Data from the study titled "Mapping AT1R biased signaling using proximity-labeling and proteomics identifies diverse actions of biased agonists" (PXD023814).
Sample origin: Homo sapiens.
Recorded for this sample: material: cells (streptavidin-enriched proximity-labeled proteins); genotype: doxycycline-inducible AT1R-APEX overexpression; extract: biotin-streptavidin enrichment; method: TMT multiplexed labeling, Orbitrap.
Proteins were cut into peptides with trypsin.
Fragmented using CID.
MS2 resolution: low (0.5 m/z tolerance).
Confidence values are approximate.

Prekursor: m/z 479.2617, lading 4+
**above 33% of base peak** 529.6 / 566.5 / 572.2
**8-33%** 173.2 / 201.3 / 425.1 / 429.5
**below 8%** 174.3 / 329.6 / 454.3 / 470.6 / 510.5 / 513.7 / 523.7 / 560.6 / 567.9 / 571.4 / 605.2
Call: TVQGSGHQEHINIHK[+229.1629] (moderate, 65%)
Observed mass: 1913.018 Da
Matched peaks: y13³⁺ = 572.2, y12³⁺ = 529.6, a2 = 173.2, b2 = 201.3, y7²⁺ = 560.6, y11³⁺ = 510.5, b3 = 329.6, y14³⁺ = 605.2